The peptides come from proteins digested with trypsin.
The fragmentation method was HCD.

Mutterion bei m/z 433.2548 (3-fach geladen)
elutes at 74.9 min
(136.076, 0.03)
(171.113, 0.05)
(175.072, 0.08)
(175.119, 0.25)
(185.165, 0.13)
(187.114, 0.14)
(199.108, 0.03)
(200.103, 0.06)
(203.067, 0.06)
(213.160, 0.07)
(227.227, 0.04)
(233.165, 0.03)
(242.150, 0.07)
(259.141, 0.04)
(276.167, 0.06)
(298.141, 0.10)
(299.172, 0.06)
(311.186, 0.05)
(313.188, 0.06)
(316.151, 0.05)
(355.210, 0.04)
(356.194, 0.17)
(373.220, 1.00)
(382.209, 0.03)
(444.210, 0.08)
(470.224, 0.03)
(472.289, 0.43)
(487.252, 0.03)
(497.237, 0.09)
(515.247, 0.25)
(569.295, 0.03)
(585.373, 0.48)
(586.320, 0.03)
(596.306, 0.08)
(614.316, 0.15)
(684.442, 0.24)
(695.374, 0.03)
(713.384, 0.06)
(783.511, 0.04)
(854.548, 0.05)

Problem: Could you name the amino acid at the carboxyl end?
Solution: R (arginine).

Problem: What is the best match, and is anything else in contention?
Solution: DSIQAVVIVPTR
ID confidence: 99%

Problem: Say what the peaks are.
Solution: y1 at 175.119; y2 at 276.167; y3 at 373.220; y3 2+ at 187.114; y4 at 472.289; y5 at 585.373; y6 at 684.442; y7 at 783.511; y8 at 854.548; b2 at 203.067; b3 at 316.151; b4 at 444.210; b5 at 515.247; b6 at 614.316; b7 at 713.384; y2-NH3 at 259.141; y3-H2O at 355.210; y3-NH3 at 356.194; b3-H2O at 298.141; b5-H2O at 497.237; b6-H2O at 596.306; b7-H2O at 695.374; a2 at 175.072; a5 at 487.252; a6 at 586.320; internal AV at 171.113; internal VI-CO at 185.165; internal PT at 199.108; internal QA at 200.103; internal VI at 213.160; internal IQ at 242.150; internal QAV at 299.172; internal IQA at 313.188

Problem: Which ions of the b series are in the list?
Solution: b2, b3, b4, b5, b6 and b7.

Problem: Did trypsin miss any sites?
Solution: No site was missed.

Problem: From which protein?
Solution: Probable ATP-dependent RNA helicase DDX6 (ddx6, A0AC58HUN9), residues 164 to 175.